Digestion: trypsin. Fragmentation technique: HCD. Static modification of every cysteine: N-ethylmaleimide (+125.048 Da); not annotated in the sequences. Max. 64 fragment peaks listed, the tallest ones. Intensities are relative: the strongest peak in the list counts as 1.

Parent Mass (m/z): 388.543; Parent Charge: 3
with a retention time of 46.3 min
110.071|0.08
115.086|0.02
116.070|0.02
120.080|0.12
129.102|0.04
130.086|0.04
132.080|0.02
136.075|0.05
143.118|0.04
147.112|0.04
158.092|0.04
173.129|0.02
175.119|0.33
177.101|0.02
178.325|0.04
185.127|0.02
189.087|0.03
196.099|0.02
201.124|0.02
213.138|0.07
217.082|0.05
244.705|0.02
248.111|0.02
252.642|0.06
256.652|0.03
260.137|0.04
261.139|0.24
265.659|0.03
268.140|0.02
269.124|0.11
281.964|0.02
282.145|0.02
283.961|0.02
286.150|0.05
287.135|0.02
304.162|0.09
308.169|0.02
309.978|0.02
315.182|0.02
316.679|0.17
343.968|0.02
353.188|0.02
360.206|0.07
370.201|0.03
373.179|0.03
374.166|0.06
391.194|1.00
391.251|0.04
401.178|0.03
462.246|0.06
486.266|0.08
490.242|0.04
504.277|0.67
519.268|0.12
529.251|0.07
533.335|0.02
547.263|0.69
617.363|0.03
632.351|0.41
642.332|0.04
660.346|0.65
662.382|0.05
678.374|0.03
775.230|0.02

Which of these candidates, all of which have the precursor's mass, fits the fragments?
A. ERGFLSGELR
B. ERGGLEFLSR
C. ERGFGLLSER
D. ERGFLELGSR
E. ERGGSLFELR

C = ERGFGLLSER.

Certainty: high, 99%
Explained peaks: y(3) 391.194; b(5) 547.263; y(4) 504.277; b(6) 660.346; a(6) 632.351; y(1) 175.119; a(5) 519.268; F immonium 120.080; b(2)-NH3 269.124; y(2) 304.162; y(4)-H2O 486.266; b(5)-H2O 529.251; y(4) 2+ 252.642; y(3)-NH3 374.166; a(4) 462.246; int. SE 217.082; b(2) 286.150; y(1)-NH3 158.092; b(6)-H2O 642.332; b(4) 490.242; int. SE-CO 189.087; y(5) 617.363; y(3)-H2O 373.179; y(2)-NH3 287.135; int. LS 201.124; b(2)-H2O 268.140; y(3) 2+ 196.099; int. LS-CO 173.129